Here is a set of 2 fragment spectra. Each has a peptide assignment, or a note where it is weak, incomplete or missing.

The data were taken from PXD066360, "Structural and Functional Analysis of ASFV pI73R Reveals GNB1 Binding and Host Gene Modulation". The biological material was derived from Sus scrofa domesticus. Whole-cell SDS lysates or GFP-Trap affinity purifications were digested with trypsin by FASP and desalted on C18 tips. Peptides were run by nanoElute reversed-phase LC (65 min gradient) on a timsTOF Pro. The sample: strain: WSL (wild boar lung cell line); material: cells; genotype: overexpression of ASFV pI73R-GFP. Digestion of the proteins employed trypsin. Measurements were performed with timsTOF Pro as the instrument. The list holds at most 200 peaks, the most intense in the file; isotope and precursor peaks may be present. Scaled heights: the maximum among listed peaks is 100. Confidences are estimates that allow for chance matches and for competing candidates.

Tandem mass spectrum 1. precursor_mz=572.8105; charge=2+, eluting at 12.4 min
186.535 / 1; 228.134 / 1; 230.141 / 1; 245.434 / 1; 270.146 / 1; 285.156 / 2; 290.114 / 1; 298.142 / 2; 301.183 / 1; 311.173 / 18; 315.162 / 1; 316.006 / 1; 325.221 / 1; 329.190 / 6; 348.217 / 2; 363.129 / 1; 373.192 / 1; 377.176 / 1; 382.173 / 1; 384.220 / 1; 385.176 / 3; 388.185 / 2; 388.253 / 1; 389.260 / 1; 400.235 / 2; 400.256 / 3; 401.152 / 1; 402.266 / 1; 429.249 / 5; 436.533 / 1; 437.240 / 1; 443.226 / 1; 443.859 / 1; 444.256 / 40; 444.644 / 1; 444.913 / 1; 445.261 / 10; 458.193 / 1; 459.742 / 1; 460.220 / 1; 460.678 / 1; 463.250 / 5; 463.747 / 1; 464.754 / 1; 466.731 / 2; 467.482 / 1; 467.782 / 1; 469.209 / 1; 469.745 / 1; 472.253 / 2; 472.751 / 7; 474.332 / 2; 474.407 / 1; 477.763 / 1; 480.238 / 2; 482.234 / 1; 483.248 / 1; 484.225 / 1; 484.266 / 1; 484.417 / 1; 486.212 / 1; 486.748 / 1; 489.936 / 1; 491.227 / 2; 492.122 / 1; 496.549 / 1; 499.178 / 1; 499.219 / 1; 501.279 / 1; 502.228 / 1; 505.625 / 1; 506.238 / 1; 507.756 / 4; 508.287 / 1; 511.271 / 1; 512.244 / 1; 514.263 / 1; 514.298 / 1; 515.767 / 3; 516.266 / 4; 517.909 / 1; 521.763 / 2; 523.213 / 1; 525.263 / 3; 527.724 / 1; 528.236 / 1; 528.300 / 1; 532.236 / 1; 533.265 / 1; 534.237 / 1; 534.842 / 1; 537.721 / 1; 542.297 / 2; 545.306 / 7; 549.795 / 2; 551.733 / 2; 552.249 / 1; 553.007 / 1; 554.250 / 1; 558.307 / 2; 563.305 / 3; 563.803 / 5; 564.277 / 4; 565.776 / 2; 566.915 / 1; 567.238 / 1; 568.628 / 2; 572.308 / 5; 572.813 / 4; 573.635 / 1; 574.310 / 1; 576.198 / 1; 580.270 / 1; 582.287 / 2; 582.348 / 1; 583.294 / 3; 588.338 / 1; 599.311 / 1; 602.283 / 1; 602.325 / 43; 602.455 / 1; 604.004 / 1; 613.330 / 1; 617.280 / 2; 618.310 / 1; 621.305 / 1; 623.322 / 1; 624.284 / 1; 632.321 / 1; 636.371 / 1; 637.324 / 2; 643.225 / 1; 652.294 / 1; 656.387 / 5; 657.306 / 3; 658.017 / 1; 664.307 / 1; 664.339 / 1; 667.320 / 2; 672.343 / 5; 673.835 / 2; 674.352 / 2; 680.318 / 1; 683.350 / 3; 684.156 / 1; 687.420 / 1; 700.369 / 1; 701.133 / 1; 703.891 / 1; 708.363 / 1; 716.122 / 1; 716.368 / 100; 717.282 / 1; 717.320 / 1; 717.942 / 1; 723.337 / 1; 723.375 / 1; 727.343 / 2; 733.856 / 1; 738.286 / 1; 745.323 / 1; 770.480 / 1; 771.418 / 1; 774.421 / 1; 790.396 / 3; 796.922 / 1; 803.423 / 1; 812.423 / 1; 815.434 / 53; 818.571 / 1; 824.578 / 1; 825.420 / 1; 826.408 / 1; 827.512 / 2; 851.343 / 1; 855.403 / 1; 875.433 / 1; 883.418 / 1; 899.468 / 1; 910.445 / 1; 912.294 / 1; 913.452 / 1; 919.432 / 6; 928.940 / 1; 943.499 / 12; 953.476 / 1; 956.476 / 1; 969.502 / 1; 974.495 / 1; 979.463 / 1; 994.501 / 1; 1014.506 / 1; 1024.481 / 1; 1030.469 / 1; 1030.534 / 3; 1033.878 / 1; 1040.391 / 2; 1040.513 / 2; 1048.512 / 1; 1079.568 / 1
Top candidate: LSQVNGTPATR via the M+1 peak
Probability: 99%
Fragment matches: {"228.134": "int(QV)", "270.146": "int(TPA)", "301.183": "a3", "311.173": "b3-H2O", "329.190": "y3-H2O", "444.256": "y4", "445.261": "y4 M+1", "463.250": "y9-H2O++", "472.253": "y9++", "472.751": "y9++ M+1", "514.298": "a5", "515.767": "y10++", "516.266": "y10++ M+1", "525.263": "b5-NH3", "542.297": "b5", "545.306": "y5", "563.305": "p-H2O++", "563.803": "p-NH3++", "572.308": "p++", "572.813": "p++ M+1", "582.287": "b6-NH3", "583.294": "b6-NH3 M+1", "599.311": "b6", "602.325": "y6", "700.369": "b7", "716.368": "y7", "815.434": "y8", "943.499": "y9", "969.502": "b10", "1030.534": "y10"}

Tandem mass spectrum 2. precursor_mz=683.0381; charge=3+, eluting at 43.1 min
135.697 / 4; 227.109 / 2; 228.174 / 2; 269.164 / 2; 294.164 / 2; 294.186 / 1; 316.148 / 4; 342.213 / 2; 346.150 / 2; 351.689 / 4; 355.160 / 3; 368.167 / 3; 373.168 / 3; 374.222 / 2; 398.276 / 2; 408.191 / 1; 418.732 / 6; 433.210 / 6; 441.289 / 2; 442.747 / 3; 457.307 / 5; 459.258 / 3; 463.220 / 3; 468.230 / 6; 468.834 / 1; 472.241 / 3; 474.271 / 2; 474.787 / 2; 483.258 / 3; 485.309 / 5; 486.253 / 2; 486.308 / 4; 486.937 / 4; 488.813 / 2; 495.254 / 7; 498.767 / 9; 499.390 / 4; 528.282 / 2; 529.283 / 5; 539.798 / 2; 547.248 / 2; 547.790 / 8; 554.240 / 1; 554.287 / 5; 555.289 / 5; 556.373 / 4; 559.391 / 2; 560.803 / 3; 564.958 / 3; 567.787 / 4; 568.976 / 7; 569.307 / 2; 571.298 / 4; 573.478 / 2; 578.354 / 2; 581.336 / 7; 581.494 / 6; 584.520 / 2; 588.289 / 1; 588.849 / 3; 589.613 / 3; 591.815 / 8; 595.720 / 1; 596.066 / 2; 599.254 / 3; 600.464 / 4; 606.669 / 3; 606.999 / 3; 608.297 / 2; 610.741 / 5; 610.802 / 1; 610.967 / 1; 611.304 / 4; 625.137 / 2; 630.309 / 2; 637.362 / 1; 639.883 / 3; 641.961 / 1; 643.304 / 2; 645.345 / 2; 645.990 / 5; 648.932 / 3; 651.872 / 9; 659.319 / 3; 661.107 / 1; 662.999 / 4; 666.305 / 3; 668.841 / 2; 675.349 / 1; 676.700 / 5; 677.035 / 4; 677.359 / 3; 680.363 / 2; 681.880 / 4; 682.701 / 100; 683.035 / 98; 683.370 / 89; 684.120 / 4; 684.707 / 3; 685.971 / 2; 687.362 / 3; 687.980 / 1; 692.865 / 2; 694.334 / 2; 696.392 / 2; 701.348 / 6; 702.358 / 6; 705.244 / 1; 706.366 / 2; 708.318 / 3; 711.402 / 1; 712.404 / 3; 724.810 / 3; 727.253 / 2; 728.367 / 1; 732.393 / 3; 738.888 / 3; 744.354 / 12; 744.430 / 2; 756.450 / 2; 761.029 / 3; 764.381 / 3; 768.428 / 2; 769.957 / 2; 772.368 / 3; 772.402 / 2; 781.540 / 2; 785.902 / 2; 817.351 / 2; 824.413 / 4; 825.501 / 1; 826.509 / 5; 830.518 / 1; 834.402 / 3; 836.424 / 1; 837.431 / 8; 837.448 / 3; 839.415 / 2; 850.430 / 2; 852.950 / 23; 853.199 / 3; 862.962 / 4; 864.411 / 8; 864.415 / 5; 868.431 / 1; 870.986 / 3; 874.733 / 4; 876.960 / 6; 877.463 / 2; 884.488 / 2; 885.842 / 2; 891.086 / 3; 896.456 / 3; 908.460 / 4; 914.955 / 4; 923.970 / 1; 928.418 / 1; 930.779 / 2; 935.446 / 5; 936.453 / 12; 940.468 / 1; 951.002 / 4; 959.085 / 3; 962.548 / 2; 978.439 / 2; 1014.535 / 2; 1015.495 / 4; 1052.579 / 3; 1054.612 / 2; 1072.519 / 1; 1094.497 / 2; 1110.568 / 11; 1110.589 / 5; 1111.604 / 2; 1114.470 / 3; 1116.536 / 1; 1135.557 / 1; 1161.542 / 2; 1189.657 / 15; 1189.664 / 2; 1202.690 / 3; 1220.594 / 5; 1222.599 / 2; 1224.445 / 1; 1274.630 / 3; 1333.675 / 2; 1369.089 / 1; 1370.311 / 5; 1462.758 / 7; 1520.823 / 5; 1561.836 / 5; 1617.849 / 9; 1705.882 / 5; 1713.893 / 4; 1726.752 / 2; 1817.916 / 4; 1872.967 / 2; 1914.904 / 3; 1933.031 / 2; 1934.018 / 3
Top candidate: IDISGVKIPEHLTDAYFK via the M+1 peak
Probability: 30%
Next best: something else 70%
Fragment matches: {"486.253": "b5", "528.282": "y4", "529.283": "y4 M+1", "610.802": "y10++", "611.304": "y10++ M+1", "643.304": "y5", "651.872": "b12++", "676.700": "p-H2O+++", "677.035": "p-H2O+++ M+1", "682.701": "p+++", "683.035": "p+++ M+1", "683.370": "p+++ M+2", "696.392": "b7-NH3", "744.354": "y6", "772.402": "y13-NH3++", "826.509": "b8", "852.950": "y15++", "876.960": "b16++", "877.463": "b16++ M+1", "1189.657": "b11", "1220.594": "y10", "1333.675": "y11", "1617.849": "y14"}